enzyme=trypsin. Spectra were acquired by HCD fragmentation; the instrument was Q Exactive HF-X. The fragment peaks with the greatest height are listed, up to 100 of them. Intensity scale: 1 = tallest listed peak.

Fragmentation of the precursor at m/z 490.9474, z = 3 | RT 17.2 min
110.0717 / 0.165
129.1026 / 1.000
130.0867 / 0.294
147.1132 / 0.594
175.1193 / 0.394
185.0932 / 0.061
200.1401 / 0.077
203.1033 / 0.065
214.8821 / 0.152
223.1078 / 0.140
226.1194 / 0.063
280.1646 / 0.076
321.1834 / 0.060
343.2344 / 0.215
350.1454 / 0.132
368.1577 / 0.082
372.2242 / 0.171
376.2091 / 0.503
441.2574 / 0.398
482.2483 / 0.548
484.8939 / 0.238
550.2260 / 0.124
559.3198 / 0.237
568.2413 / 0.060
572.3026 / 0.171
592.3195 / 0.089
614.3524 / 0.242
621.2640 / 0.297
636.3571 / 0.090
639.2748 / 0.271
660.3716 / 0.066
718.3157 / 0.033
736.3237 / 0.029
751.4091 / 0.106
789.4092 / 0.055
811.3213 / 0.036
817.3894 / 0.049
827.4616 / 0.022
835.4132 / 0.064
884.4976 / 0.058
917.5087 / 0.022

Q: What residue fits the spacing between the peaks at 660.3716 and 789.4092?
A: The gap is 129.0376, which matches glutamate (E), residue mass 129.0426.

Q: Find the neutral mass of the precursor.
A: Computed: 1469.820 Da. Method: (m/z − 1.00728) × 3.

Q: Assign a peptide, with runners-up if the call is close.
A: AKKPEKETPSSIR (99%)

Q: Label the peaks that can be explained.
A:
175.1193,y1
559.3198,y5
280.1646,y5++
660.3716,y6
789.4092,y7
917.5087,y8
572.3026,y10++
636.3571,y11++
200.1401,b2
592.3195,b11++

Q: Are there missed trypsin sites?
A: missed=2; after K2 and K6.

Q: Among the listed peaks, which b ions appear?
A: b2 and b11.

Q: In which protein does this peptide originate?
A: DNA ligase 1 (Lig1, P37913), residues 17 to 29.

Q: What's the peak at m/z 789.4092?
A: The peak at m/z 789.4092 is the ion y7, which here means the last 7 residues (ETPSSIR), charge 1+.